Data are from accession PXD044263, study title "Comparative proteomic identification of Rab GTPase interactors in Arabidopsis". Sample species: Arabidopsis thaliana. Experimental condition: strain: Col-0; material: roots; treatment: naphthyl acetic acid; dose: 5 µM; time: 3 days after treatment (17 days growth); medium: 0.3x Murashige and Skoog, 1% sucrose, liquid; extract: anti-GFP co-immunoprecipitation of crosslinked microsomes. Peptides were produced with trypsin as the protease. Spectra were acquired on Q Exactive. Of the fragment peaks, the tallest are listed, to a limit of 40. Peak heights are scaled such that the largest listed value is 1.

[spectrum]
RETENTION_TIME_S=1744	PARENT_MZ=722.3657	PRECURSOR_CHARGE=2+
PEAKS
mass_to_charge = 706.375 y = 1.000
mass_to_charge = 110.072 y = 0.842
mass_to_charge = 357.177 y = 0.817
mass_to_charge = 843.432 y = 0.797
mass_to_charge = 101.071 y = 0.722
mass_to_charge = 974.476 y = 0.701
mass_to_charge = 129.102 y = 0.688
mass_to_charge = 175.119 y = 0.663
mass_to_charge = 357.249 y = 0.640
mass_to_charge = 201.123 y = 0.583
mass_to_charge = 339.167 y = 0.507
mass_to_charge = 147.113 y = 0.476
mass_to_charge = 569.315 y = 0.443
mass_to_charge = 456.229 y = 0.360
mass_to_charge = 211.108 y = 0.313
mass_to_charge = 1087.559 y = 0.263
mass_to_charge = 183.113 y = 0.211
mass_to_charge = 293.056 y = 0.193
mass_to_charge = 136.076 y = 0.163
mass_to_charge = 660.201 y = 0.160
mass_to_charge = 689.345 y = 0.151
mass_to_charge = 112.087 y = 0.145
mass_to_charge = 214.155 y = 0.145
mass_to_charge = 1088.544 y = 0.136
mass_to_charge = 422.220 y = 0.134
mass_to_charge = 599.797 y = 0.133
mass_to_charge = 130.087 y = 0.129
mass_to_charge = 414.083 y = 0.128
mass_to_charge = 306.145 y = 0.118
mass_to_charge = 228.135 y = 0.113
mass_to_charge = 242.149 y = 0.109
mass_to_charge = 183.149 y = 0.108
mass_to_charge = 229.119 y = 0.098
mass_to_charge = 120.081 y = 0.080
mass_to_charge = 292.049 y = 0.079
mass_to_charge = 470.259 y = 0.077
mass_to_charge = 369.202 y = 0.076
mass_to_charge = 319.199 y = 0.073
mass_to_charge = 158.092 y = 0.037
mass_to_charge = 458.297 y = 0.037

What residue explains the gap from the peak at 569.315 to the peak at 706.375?
A gap of 137.060 fits histidine (H), residue mass 137.059.

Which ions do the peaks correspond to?
y1 +R (175.119); y3 +GH (369.202); y4 +S (456.229); y5 +L (569.315); y6 +H (706.375); y7 +H (843.432); y7++ (422.220); y8 +M (974.476); y9 +I (1087.559); b2 +EV (229.119); b3 +Q (357.177); b4 +I (470.259); y1-NH3 (158.092); y6-NH3 (689.345); y10-NH3++ (599.797); b2-H2O (211.108); b3-H2O (339.167); a2 (201.123); int(QI-CO) (214.155); int(VQ) (228.135); int(QI) (242.149); Imm-Q (101.071); Imm-H (110.072); Imm-R-NH3 (112.087)

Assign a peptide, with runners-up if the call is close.
EVQIMHHLSGHR 99%